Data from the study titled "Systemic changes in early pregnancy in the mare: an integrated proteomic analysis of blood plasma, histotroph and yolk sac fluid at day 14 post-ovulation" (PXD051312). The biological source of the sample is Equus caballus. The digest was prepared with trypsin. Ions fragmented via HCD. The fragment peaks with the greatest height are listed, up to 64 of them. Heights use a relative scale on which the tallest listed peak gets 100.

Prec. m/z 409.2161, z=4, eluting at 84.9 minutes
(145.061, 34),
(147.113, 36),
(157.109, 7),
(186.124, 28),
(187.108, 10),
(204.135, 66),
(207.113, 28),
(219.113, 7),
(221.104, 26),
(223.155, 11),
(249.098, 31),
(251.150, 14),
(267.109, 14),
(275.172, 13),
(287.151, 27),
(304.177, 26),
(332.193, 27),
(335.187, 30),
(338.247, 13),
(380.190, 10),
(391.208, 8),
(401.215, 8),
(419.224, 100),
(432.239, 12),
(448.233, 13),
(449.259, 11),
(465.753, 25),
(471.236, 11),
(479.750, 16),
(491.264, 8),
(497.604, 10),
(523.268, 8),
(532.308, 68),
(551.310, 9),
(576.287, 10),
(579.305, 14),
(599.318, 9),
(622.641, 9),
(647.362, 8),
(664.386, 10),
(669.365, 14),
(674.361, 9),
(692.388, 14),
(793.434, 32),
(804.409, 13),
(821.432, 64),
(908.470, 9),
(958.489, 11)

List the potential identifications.
GSFRQFLEHLSGAGK
Confidence: 99%
Lower-ranked matches: none found

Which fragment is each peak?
{"419.224": "y(5)", "532.308": "y(6)", "204.135": "y(2)", "147.113": "y(1)", "145.061": "b(2)", "249.098": "EH-H2O internal", "335.187": "y(7)^2", "186.124": "y(2)-H2O", "332.193": "y(4)", "304.177": "FR internal", "669.365": "y(7)", "267.109": "EH internal", "579.305": "FRQF internal", "251.150": "HL internal", "448.233": "b(4)", "275.172": "y(3)", "223.155": "HL-CO internal", "380.190": "LEH internal", "187.108": "y(2)-NH3", "576.287": "b(5)", "599.318": "b(10)-H2O^2", "391.208": "SFR internal", "401.215": "y(5)-H2O"}

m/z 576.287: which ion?
The identity of the m/z 576.287 peak is b(5): the first 5 residues (GSFRQ), charge 1+.

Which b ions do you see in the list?
b2, b4 and b5.

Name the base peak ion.
The peak at m/z 419.224 belongs to y(5), i.e. the last 5 residues (SGAGK), charge 1+.